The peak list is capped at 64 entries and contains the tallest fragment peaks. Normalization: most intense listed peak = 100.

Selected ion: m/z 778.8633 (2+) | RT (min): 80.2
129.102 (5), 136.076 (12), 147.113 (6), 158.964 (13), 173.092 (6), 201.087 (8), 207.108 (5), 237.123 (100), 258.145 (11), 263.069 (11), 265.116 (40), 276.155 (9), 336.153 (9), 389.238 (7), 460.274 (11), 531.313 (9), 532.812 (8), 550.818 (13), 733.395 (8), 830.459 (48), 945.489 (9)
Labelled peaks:
ion	m/z
y1-H2O	129.102
imm Y	136.076
y1	147.113
internal TA	173.092
internal AE	201.087
a2	237.123
y2-H2O	258.145
internal M[Oxidation]D	263.069
b2	265.116
y2	276.155
b3	336.153
y3	389.238
y4	460.274
y5	531.313
y7	733.395
y8	830.459
y9	945.489
First choice: TYAEM[Oxidation]DPTTAALEK - 0.99
Monoisotopic mass: 1555.7076 Da; Explained intensity: 88%; Bonds covered: 10 of 13; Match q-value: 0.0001; Protein match: Histone acetyltransferase KAT8 (KAT8, Q9H7Z6); Protein's organism: Homo sapiens; Precursor neutral mass: 1555.712 Da; Order not shown by the fragments: T1-Y2, E4-M5

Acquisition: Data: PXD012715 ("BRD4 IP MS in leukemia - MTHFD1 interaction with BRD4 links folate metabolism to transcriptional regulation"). The sample was sourced from Homo sapiens. Conditions of this sample: material: nuclear extract of leukemia cells; treatment: anti-BRD4 pull-down; extract: BRD4 immunopurification, on-bead digest. The digestion used trypsin. Measured on Q Exactive (HCD).